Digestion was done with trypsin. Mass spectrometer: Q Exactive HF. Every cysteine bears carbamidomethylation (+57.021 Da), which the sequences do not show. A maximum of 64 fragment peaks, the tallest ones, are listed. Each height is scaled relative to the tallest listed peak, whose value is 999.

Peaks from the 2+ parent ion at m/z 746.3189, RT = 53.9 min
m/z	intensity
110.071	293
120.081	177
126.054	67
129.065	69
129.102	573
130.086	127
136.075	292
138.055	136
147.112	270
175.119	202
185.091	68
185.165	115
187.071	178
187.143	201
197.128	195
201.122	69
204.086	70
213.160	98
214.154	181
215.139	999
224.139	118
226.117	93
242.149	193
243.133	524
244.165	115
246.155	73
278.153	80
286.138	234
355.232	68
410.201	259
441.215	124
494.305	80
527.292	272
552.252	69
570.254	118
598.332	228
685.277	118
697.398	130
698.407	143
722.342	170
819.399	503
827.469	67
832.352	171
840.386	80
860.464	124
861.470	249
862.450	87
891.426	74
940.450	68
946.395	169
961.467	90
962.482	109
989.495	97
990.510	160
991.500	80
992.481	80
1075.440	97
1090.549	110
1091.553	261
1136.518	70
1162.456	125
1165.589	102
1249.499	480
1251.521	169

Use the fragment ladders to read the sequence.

Converting the precursor at m/z 746.3189 (2+) to neutral mass gives 1490.623 Da.

Beginning at water plus a proton (19.018), read the y ions from the C-terminus:
y1 147.112: +128.094 = K
y2 278.153: +131.041 = M
y3 441.215: +163.062 = Y
y4 570.254: +129.039 = E
y5 685.277: +115.023 = D
y6 832.352: +147.075 = F
y7 946.395: +114.043 = N
y8 1075.440: +129.045 = E
y9 1162.456: +87.016 = S
y10 1249.499: +87.043 = S
What remains between the final y ion and the whole peptide (MH+)? 242.13 = maybe E + L/I, or K + N; order not shown

Together the steps give [242.13 Da]SSENFDEYMK, with each open stretch written as its mass.

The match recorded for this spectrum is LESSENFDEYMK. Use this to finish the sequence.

242.13 = LE (calculated 242.127)
The whole peptide comes to 1490.624 Da, against 1490.623 measured.

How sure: 99%
Peaks accounted for: F immonium = 120.081, y1-H2O = 129.102, y1-NH3 = 130.086, Y immonium = 136.075, y1 = 147.112, a2 = 215.139, b2 = 243.133, y2 = 278.153, y3 = 441.215, y4-H2O = 552.252, y4 = 570.254, y5 = 685.277, y6 = 832.352, y7 = 946.395, y8 = 1075.440, y9 = 1162.456, y10 = 1249.499
Further peaks fit a co-eluting peptide: QLIVGVNKMDSTEPPYSEAR/3 at m/z 745.37, with y1 = 175.119, b2 = 242.149, y2 = 246.155, b3 = 355.232, y6 = 722.342, y7 = 819.399, y10 = 1136.518